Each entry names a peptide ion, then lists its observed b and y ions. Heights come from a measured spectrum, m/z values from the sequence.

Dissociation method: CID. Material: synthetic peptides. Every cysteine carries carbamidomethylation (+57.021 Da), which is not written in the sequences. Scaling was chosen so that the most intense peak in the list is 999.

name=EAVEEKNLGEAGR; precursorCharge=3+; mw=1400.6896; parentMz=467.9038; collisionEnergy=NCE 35
#m/z;Intensität;Zuordnung
152.092;4;y3++
175.119;11;y1
201.087;38;b2
216.614;24;y4++
232.140;151;y2
245.124;122;y5++
300.155;31;b3
301.666;99;y6++
303.178;456;y3
358.688;47;y7++
400.693;23;b7++
422.735;366;y8++
429.198;12;b4
432.220;352;y4
457.235;93;b8++
485.746;21;b9++
487.257;453;y9++
489.242;999;y5
550.267;24;b10++
551.778;743;y10++
558.241;15;b5
585.786;17;b11++
601.312;271;y11++
602.326;67;y6
614.296;12;b12++
636.831;27;y12++
686.336;14;b6
716.369;10;y7
800.378;27;b7
913.463;3;b8
1099.527;1;b10
$$$$

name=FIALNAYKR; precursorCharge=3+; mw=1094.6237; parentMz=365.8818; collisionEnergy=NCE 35
#m/z;Intensität;Zuordnung
152.111;1;y2++
175.119;1;y1
261.160;106;b2
269.161;1;y4++
303.214;1;y2
326.182;6;y5++
332.197;4;b3
382.724;22;y6++
418.243;999;y7++
445.281;1;b4
466.277;4;y3
474.785;83;y8++
537.314;1;y4
559.324;1;b5
630.361;1;b6
651.357;3;y5
$$$$

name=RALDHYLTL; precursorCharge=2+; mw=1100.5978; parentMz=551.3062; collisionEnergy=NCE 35
#m/z;Intensität;Zuordnung
228.146;3;b2
233.150;168;y2
297.161;121;b5++
323.682;1;y5++
341.230;13;b3
346.234;31;y3
378.693;999;b6++
381.195;2;y6++
435.235;978;b7++
456.257;130;b4
473.256;5;y8++
485.759;688;b8++
509.297;37;y4
593.315;360;b5
646.356;46;y5
756.379;257;b6
761.383;12;y6
869.463;318;b7
874.467;2;y7
945.504;4;y8
970.510;8;b8
$$$$

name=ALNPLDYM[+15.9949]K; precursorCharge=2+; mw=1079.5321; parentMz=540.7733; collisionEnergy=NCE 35
#m/z;Intensität;Zuordnung
185.128;112;b2
286.623;1;y4++
294.148;8;y2
299.171;222;b3
343.165;1;y5++
391.691;16;y6++
396.224;10;b4
448.713;764;y7++
457.212;74;y3
505.255;22;y8++
509.308;40;b5
572.238;71;y4
624.335;62;b6
685.323;27;y5
782.375;999;y6
787.398;7;b7
896.418;470;y7
934.434;27;b8
1009.502;1;y8
$$$$

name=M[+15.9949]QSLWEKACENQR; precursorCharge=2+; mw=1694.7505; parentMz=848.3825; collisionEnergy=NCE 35
#m/z;Intensität;Zuordnung
276.101;158;b2
303.178;71;y2
363.133;70;b3
417.220;305;y3
460.221;14;b7++
476.217;110;b4
495.739;29;b8++
546.263;210;y4
610.777;70;y9++
662.297;60;b5
667.320;76;y10++
706.294;684;y5
710.836;338;y11++
761.327;40;b12++
774.865;102;y12++
777.331;999;y6
791.339;171;b6
905.426;838;y7
919.434;86;b7
990.471;253;b8
1034.468;738;y8
1150.502;81;b9
1220.548;911;y9
1279.545;113;b10
1333.632;134;y10
1393.588;60;b11
1420.664;278;y11
1521.646;73;b12
1548.722;23;y12
$$$$

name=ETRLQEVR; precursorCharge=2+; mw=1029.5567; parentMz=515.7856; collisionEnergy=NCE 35
#m/z;Intensität;Zuordnung
175.119;69;y1
231.098;2;b2
250.645;1;b4++
266.148;1;y4++
274.187;188;y2
314.674;2;b5++
322.690;2;y5++
379.196;3;b6++
387.199;25;b3
400.741;18;y6++
403.230;42;y3
428.730;5;b7++
451.264;999;y7++
500.283;14;b4
531.289;46;y4
628.341;57;b5
644.373;73;y5
757.384;190;b6
800.474;1;y6
856.452;96;b7
901.521;2;y7
$$$$

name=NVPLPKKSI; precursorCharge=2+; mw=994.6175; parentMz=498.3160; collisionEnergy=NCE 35
#m/z;Intensität;Zuordnung
214.119;180;b2
219.134;18;y2
286.692;5;y5++
311.171;11;b3
325.205;1;b6++
347.229;18;y3
389.253;3;b7++
391.760;999;y7++
424.255;23;b4
432.769;24;b8++
441.295;67;y8++
521.308;2;b5
572.377;124;y5
649.403;3;b6
685.461;14;y6
777.498;42;b7
782.513;914;y7
864.530;8;b8
881.582;1;y8
$$$$

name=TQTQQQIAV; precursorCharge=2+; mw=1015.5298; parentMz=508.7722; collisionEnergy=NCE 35
#m/z;Intensität;Zuordnung
189.123;376;y2
230.114;46;b2
302.207;202;y3
331.161;25;b3
430.266;231;y4
459.220;376;b4
558.325;204;y5
587.278;245;b5
686.383;45;y6
715.337;474;b6
787.431;12;y7
828.421;999;b7
899.458;243;b8
$$$$

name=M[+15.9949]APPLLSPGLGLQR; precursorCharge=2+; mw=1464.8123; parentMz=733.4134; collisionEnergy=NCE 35
#m/z;Intensität;Zuordnung
219.080;4;b2
303.178;4;y2
316.133;5;b3
413.185;1;b4
414.240;1;y8++
416.262;3;y3
473.283;20;y4
526.269;32;b5
527.324;4;y10++
575.851;8;y11++
586.367;5;y5
624.377;999;y12++
639.353;139;b6
643.389;8;y6
659.896;5;y13++
726.385;39;b7
740.441;105;y7
823.438;3;b8
827.473;169;y8
880.460;3;b9
940.557;69;y9
993.544;14;b10
1050.565;4;b11
1053.641;7;y10
1150.694;27;y11
1163.649;6;b12
1247.747;52;y12
1291.708;7;b13
1318.784;2;y13
$$$$